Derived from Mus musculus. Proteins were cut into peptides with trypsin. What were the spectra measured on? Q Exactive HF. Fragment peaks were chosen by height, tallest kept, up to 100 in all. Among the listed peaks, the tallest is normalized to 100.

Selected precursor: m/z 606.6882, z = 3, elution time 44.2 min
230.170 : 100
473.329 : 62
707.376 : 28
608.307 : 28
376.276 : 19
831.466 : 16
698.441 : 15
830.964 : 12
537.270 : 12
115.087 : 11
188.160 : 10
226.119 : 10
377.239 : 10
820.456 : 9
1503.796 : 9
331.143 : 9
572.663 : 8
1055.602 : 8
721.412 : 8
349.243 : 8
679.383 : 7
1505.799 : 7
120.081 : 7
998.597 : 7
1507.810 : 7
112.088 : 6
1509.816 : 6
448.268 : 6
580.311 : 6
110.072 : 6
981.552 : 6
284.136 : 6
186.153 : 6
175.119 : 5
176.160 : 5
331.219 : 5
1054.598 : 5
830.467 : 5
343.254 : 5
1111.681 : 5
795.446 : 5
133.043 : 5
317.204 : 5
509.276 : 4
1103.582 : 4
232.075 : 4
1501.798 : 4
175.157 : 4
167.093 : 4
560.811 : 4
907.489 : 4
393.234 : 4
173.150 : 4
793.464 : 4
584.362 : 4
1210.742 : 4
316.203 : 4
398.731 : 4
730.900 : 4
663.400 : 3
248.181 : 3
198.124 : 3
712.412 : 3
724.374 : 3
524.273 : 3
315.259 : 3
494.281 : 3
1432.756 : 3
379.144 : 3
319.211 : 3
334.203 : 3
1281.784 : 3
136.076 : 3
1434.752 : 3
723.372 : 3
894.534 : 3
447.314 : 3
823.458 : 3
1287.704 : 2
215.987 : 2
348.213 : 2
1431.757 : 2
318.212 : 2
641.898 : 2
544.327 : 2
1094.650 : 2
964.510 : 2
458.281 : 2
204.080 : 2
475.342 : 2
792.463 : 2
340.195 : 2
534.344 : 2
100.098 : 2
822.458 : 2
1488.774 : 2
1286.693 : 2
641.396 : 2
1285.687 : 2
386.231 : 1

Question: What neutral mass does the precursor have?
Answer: Neutral mass = 3 × (m/z − 1.00728) = 1817.043 Da.

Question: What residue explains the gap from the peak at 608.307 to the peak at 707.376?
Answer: Subtraction gives 99.069, which matches the residue mass of valine (V) (99.068).

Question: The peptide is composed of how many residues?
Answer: 12 amino acid residues.

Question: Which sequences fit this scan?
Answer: [+229.1629]-FC[+57.0215]AVISGRPQPK[+229.1629] 0.99

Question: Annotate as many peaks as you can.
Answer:
  112.088 imm(R-NH3)
  120.081 imm(F)
  133.043 imm(C(cam))
  230.170 tag ion
  331.143 internal C[+57.0215]AV
  349.243 a1
  376.276 y1
  377.239 b1
  473.329 y2
  509.276 a2
  537.270 b2
  560.811 b8++
  580.311 a3
  584.362 y3-NH3
  608.307 b3
  641.396 y10++
  641.898 y10++ 13C
  679.383 a4
  698.441 y4
  707.376 b4
  712.412 y11-H2O++
  721.412 y11++
  792.463 a5
  820.456 b5
  894.534 y6-NH3
  907.489 b6
  964.510 b7
  998.597 y7
  1094.650 y8-NH3
  1103.582 b8-NH3
  1111.681 y8
  1210.742 y9
  1281.784 y10

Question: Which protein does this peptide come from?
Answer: Titin (Ttn, A2ASS6), residues 3264 to 3275.